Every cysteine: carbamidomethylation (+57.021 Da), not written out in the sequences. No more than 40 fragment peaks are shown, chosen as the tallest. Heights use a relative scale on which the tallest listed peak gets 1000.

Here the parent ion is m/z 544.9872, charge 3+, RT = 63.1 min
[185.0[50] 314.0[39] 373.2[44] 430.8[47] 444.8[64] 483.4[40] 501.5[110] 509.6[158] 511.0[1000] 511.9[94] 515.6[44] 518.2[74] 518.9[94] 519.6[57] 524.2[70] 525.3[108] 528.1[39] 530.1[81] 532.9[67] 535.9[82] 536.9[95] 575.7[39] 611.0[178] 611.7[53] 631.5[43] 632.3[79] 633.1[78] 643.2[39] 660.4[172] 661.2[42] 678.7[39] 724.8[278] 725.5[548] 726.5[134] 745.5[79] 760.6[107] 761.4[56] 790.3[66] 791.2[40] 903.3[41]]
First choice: LAEVGRVYLFLQPK
ID confidence: 99%
Formula: C78H125N19O19 | Monoisotopic mass: 1631.9399 Da | Mass error: -0.1 ppm | Explained intensity: 26% | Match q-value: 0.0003 | Residues the ladder does not order: G5-Y8, F10-L11, Q12-K14
Peak labels:
[185.0[50][b2] 314.0[39][?] 373.2[44][y6++] 430.8[47][?] 444.8[64][b8++] 483.4[40][?] 501.5[110][b9++] 509.6[158][?] 511.0[1000][?] 511.9[94][?] 515.6[44][?] 518.2[74][?] 518.9[94][?] 519.6[57][?] 524.2[70][?] 525.3[108][?] 528.1[39][?] 530.1[81][?] 532.9[67][?] 535.9[82][?] 536.9[95][?] 575.7[39][?] 611.0[178][y10++] 611.7[53][?] 631.5[43][b11++] 632.3[79][y5] 633.1[78][?] 643.2[39][?] 660.4[172][y11++] 661.2[42][?] 678.7[39][?] 724.8[278][y12++] 725.5[548][?] 726.5[134][?] 745.5[79][y6] 760.6[107][y13++] 761.4[56][?] 790.3[66][?] 791.2[40][?] 903.3[41][?]]

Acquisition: Digestion protease: trypsin. Fragmentation: CID. Low-resolution MS/MS; allow 0.5 m/z on fragment masses.